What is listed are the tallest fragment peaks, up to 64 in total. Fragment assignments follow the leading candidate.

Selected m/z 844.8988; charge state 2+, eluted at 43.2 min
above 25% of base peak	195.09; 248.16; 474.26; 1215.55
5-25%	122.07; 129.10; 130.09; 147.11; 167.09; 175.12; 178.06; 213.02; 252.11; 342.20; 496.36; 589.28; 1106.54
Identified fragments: 147.11 [y1], 248.16 [y2], 474.26 [y4], 589.28 [y5], 1106.54 [y10], 195.09 [b2], 252.11 [b3], 1215.55 [b12], 129.10 [y1-H2O], 130.09 [y1-NH3], 167.09 [a2]
Proposed peptide: GHGAM(ox)IAAEFVDPETK
Match probability: 90%
PTMs: oxidation on M5
Theoretical neutral mass: 1687.7876 Da
Bond coverage: 7 of 15
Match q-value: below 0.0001
From protein: 4-aminobutyrate aminotransferase (gabT, A0A4Y4B4Y3)
Residues the ladder does not order: G1-H2, A4-I6, A7-V11, P13-E14

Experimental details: Species: Microbacterium sp. Recorded for this sample: strain: HG3. The protein sample was treated with trypsin for digestion. Note that the instrument was Q Exactive HF.